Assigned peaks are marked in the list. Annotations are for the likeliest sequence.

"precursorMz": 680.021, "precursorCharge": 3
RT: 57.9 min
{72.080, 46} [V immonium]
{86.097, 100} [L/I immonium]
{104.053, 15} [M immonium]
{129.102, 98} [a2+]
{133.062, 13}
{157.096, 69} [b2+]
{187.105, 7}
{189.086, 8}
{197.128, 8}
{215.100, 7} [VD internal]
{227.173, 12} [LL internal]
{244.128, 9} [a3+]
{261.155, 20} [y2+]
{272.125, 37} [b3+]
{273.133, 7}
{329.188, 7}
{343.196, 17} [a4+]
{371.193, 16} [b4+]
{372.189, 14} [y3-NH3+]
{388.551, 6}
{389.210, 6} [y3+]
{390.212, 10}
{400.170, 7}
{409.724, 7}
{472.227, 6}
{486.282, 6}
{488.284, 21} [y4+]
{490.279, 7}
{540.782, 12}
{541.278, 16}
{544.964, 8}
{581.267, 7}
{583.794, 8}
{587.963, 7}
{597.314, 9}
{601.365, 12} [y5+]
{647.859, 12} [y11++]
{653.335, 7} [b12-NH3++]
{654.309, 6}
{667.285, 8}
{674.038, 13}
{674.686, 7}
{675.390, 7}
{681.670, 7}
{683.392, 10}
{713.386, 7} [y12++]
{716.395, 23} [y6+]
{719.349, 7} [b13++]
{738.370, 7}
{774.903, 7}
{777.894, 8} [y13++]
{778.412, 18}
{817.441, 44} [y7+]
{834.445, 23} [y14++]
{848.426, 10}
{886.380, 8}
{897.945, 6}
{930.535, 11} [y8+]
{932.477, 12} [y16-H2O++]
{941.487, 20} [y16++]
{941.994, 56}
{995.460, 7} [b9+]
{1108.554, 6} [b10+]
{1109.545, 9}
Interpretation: GVDVLEMHNLLTDIVQNK 0.99
Calculated monoisotopic mass: 2037.0565 Da; Protein match: Arginine deiminase (arcA, Q88P52); Protein positions: 66-83; Observed mass: 2037.041 Da

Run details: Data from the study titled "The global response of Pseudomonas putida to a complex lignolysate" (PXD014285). The analysed material came from Pseudomonas putida KT2440. Conditions of this sample: strain: KT2440; material: cell pellet; time: 10 hours. The digest was prepared with trypsin. The instrument was 6550 iFunnel Q-TOF LC/MS.